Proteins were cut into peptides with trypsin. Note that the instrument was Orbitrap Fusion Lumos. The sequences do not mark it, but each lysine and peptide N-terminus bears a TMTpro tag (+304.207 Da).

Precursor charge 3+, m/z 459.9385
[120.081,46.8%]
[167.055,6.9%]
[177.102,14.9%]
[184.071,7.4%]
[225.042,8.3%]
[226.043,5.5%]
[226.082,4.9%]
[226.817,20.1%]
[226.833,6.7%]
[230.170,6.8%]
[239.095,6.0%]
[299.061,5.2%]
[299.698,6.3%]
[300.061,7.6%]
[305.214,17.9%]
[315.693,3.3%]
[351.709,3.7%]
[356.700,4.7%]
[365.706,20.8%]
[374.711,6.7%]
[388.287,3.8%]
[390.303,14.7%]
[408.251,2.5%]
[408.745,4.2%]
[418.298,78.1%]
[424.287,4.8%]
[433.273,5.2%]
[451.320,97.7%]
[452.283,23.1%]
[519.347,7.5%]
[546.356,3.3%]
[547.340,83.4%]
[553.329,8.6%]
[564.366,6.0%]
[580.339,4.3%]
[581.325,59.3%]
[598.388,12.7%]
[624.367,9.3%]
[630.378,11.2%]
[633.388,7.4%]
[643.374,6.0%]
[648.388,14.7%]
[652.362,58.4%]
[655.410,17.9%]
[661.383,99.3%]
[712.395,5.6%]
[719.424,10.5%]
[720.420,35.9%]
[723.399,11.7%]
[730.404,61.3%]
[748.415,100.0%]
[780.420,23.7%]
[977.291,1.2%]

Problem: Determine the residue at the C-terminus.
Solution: Lysine, i.e. K.

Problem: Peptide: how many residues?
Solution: Residue count: 7.

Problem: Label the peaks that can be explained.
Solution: y1 at 451.32; y2 at 598.39; y2++ at 299.70; y3 at 655.41; b1 at 452.28; b2 at 581.33; b3 at 652.36; b4 at 723.40; b5 at 780.42; a1 at 424.29; a2 at 553.33; a3 at 624.37; Imm-F at 120.08; whole tag at 305.21

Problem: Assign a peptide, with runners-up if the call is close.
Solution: FEAAGFK - 99%

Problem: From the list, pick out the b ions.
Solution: b1, b2, b3, b4 and b5.

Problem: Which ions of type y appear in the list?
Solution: y1, y2 and y3.